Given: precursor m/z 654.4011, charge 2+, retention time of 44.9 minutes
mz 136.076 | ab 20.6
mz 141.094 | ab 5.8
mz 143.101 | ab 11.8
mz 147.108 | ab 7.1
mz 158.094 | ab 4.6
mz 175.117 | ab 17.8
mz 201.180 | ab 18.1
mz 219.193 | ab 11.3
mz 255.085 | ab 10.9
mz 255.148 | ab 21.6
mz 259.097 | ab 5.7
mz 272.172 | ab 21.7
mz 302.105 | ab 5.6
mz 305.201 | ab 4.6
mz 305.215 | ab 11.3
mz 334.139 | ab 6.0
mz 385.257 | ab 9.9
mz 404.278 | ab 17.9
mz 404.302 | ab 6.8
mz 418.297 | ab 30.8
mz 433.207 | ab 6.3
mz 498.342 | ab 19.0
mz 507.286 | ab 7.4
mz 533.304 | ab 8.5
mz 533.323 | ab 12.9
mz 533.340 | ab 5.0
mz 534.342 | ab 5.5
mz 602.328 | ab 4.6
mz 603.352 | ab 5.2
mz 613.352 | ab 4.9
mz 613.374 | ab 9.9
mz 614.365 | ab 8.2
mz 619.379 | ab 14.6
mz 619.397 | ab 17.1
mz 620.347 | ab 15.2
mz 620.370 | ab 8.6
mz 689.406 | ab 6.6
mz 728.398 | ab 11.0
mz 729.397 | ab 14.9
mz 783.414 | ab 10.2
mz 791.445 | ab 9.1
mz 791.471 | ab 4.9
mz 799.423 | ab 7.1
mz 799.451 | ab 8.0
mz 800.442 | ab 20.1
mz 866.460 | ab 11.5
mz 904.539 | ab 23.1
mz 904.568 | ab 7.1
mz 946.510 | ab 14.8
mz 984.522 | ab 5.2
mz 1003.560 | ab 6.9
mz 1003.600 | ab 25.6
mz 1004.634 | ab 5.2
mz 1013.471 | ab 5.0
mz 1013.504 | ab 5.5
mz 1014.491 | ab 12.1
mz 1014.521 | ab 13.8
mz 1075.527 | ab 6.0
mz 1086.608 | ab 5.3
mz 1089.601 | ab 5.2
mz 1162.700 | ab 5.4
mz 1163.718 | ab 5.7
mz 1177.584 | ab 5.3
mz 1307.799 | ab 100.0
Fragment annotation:
m/z 175.117: y1+ +R
m/z 619.397: y5+
m/z 791.445: y7+ +GD
m/z 904.539: y8+ +I
m/z 404.278: b1+ +[iTRAQ8plex]-V
m/z 689.406: b4+ +IGD
m/z 158.094: y1-NH3+
m/z 1307.799: prec+
Best match: [iTRAQ8plex]-VIGDFLLAR - 90%
Modifications: an iTRAQ 8-plex tag on the N-terminus
Elemental formula: C54[13C]7H102N15[15N]O15
Calculated mass: 1306.7916 Da
Precursor error: -3.0 ppm
Matched intensity: 26%
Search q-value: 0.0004
Neutral mass: 1306.788 Da

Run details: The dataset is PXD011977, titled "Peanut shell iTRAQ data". Species of origin: Arachis hypogaea. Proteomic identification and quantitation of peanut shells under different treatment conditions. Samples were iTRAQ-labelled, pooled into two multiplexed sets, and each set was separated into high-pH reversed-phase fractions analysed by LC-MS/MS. The sample: run type: fraction series; material: shell; extract: high-pH reversed-phase peptide fraction; itraq channels: mixed treatment conditions. Peptides were generated by digestion with trypsin. Analysis was carried out on TripleTOF 5600.